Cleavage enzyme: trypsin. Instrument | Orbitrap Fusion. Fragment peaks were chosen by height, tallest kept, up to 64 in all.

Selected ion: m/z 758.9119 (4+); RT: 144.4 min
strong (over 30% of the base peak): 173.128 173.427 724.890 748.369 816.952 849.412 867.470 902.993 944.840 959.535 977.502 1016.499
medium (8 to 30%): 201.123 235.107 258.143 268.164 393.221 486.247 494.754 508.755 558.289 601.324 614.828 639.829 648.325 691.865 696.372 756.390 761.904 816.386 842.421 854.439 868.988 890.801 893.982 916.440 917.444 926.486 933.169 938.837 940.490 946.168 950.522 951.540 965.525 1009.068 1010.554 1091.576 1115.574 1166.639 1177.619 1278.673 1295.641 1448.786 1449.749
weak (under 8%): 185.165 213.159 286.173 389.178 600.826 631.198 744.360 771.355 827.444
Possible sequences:
- SLGSNNKTN(+0.98)VVLATLAGLTSLKTPEEFAR 60%
- SLGSN(+0.98)NKTNVVLATLAGLTSLKTPEEFAR 20%
- SLGSNN(+0.98)KTNVVLATLAGLTSLKTPEEFAR 15%
The peaks do not settle the modification site.
Precursor neutral mass: 3031.618 Da
Marked peaks, assuming the first:
173.128 a2+
185.165 internal VL-CO
201.123 b2+
213.159 internal VL
258.143 b3+
268.164 internal LAT-H2O
286.173 internal LAT
393.221 y3+
508.755 b10++
558.289 b11++
614.828 b12++
639.829 y11++
691.865 b14-H2O++
696.372 y12++
724.890 y13++
748.369 y6+
816.952 y15++
849.412 y7+
867.470 y16++
868.988 b18-H2O++
893.982 y17-H2O++
902.993 y17++
944.840 y27+++
950.522 y18-H2O++
959.535 y18++
977.502 y8+
1009.068 y19++
1016.499 b10+
1115.574 b11+
1166.639 y22++
1177.619 y10+
1278.673 y11+
1448.786 y13+